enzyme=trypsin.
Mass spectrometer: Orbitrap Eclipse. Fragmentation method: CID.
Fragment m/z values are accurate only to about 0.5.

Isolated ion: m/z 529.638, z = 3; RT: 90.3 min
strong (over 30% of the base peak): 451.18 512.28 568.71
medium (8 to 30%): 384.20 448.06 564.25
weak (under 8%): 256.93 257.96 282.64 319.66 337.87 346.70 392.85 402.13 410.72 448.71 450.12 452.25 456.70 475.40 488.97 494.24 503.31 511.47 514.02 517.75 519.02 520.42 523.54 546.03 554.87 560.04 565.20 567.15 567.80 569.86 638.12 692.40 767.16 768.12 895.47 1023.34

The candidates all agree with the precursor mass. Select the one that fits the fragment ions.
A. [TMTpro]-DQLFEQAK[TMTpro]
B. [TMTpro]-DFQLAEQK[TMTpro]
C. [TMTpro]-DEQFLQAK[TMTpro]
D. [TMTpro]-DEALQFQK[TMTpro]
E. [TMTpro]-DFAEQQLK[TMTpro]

E fits best. Looking at matched b and y ions, we get 2 for A, 2 for B, 1 for C, 1 for D and 12 for E.

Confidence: almost certain
Marked peaks: 451.18 y1, 564.25 y2, 692.40 y3, 346.70 y3 2+, 410.72 y4 2+, 475.40 y5 2+, 638.12 b3, 767.16 b4, 384.20 b4 2+, 895.47 b5, 448.06 b5 2+, 1023.34 b6, 512.28 b6 2+, 568.71 b7 2+, 503.31 b6-H2O 2+, 452.25 y1 iso1, 565.20 y2 iso1, 768.12 b4 iso1